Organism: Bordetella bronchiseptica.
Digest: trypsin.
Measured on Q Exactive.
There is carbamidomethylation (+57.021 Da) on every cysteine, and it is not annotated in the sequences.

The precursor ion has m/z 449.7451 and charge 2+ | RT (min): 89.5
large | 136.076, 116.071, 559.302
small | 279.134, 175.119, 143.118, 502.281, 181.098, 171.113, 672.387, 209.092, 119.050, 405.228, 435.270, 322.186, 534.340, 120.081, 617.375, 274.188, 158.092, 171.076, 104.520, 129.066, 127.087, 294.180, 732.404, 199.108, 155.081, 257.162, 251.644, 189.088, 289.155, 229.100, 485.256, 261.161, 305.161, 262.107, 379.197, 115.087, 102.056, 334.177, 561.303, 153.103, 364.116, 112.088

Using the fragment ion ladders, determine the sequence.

The precursor's neutral mass is 897.476 Da, given m/z 449.7451 and charge 2+.

Stepping through the y ions from the C-terminus, beginning from water plus a proton (19.018):
y1 175.119: +156.101 = R
y2 274.188: +99.069 = V
y3 405.228: +131.040 = M
y4 502.281: +97.053 = P
y5 559.302: +57.021 = G
y6 672.387: +113.085 = L/I
Gap from the last y ion to MH+: 226.10 = a gap (could be E + P, in either order)

What the steps support is <gap 226.10>LGPMVR; they leave the rest open. Leu and Ile weigh the same, so both are written L.

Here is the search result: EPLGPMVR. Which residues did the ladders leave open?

226.10: EP, 226.095 by calculation
Total: 897.474 Da calculated, 897.476 Da from the precursor.

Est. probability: 99%
Fragment ions: 102.056 a1+, 112.088 immonium R-NH3, 158.092 y1-NH3+, 175.119 y1+, 199.108 a2+, 209.092 b2-H2O+, 251.644 y4++, 257.162 y2-NH3+, 274.188 y2+, 379.197 b4-H2O+, 405.228 y3+, 485.256 y4-NH3+, 502.281 y4+, 559.302 y5+, 672.387 y6+